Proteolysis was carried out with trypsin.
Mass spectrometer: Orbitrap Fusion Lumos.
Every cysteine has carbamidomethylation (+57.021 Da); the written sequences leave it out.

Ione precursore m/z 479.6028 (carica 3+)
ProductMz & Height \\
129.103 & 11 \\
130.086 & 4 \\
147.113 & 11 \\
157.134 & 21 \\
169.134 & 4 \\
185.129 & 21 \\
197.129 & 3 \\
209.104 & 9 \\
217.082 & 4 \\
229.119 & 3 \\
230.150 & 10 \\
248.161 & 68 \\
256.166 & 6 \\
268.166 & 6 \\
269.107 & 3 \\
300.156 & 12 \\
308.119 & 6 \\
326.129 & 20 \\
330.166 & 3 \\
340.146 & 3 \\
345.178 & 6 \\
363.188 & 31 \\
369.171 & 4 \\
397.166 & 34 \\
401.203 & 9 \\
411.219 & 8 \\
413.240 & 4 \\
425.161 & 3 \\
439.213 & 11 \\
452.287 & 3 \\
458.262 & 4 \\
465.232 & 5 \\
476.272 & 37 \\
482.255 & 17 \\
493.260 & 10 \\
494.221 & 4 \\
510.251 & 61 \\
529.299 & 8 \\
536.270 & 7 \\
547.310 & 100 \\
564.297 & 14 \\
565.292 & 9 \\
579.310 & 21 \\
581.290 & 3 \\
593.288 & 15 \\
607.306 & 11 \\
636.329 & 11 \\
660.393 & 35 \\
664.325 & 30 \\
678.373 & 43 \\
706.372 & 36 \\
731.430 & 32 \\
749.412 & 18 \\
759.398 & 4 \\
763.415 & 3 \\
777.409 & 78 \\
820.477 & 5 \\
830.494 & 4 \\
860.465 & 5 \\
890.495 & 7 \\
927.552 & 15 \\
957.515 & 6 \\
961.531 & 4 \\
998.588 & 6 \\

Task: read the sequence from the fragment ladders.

The neutral mass calculated from the precursor m/z 479.6028 and charge 3+ is 1435.787 Da.

Starting from water plus a proton (19.018), the y series reads from the C-terminus:
y1 147.113: +128.095 = K
y2 248.161: +101.048 = T
y3 363.188: +115.027 = D
y4 476.272: +113.084 = L/I
y5 547.310: +71.038 = A
y6 660.393: +113.083 = L/I
y7 731.430: +71.037 = A
y8 830.494: +99.064 = V
y9 927.552: +97.058 = P
y10 998.588: +71.036 = A
From the last y ion up to MH+: 438.21 = residues not identified by this step

b-ion ladder, read starting at the N-terminus, from a single proton (1.007):
b? 439.213: +438.206 = residues not identified by this step
b? 510.251: +71.038 = A
b? 607.306: +97.055 = P
b? 706.372: +99.066 = V
b? 777.409: +71.037 = A
b? 890.495: +113.086 = L/I
b? 961.531: +71.036 = A

Reading, N- to C-terminus: (438.206 Da)APVALALDTK (unresolved stretches are given as masses). Mass does not tell L from I, so L stands for either.

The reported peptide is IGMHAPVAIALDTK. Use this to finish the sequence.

IGMH weighs 438.205, for the gap of 438.206.
Calculated mass 1435.786 Da; observed 1435.787 Da.

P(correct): 0.99
Peak labels: y1 at 147.113, y2 at 248.161, y3 at 363.188, y4 at 476.272, y5 at 547.310, y6 at 660.393, y7 at 731.430, y8 at 830.494, y9 at 927.552, y10 at 998.588, b4 at 439.213, b5 at 510.251, b6 at 607.306, b7 at 706.372, b8 at 777.409, b9 at 890.495, b10 at 961.531, y1-H2O at 129.103, y1-NH3 at 130.086, y2-H2O at 230.150, y3-H2O at 345.178, y4-H2O at 458.262, y5-H2O at 529.299, b8-H2O at 759.398, a4 at 411.219, a5 at 482.255, a6 at 579.310, a7 at 678.373, a8 at 749.412, AI-CO internal at 157.134, PV-CO internal at 169.134, AI internal at 185.129, PV internal at 197.129, HA internal at 209.104, DT internal at 217.082, LD internal at 229.119, AIA internal at 256.166, APV internal at 268.166, MH internal at 269.107, ALD internal at 300.156, GMH internal at 326.129, LDT internal at 330.166, MHA internal at 340.146, GMHA internal at 397.166, ALDT internal at 401.203, IALD internal at 413.240, PVAIA internal at 452.287